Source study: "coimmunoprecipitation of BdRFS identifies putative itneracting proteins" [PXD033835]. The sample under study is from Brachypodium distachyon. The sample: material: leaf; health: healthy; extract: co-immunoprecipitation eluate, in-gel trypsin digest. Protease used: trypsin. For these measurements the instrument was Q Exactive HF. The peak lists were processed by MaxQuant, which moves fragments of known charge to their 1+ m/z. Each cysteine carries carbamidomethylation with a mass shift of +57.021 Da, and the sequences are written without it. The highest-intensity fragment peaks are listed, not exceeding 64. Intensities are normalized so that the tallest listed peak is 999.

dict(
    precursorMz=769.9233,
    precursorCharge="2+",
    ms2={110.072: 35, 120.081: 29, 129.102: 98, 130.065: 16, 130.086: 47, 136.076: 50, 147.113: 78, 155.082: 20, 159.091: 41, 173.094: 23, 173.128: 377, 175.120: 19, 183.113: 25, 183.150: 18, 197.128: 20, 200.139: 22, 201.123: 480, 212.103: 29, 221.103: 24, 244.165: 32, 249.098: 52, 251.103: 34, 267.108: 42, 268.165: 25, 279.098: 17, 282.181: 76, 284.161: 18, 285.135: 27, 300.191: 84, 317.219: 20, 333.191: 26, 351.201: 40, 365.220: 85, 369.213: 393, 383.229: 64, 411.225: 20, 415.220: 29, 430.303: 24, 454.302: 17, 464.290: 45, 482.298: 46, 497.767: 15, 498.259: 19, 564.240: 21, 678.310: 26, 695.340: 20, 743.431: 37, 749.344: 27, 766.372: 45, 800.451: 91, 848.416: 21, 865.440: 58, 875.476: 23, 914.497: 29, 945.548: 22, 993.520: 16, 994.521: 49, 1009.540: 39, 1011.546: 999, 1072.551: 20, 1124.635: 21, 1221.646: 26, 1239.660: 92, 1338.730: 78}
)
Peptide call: TVVS[+27.9949]IPNGPSELAVK
Chance of being right: 90%
Mods: formylation on S4; Chemical formula: C68H115N17O23; Theoretical neutral mass: 1537.8352 Da; Residues whose order the peaks leave open: T1-V2, P9-E11, A13-V14
Assigned peaks: 129.102 [y1-H2O]; 130.086 [y1-NH3]; 147.113 [y1]; 155.082 [int. GP]; 173.128 [a2]; 183.113 [b2-H2O]; 201.123 [b2]; 212.103 [int. PN]; 282.181 [b3-H2O]; 300.191 [b3]; 317.219 [y3]; 415.220 [b4]; 430.303 [y4]; 497.767 [y10-NH3++]; 498.259 [int. PSELA]; 743.431 [y7]; 800.451 [y8]; 914.497 [y9]; 994.521 [y10-NH3]; 1011.546 [y10]; 1124.635 [y11]; 1221.646 [y12-H2O]; 1239.660 [y12]; 1338.730 [y13]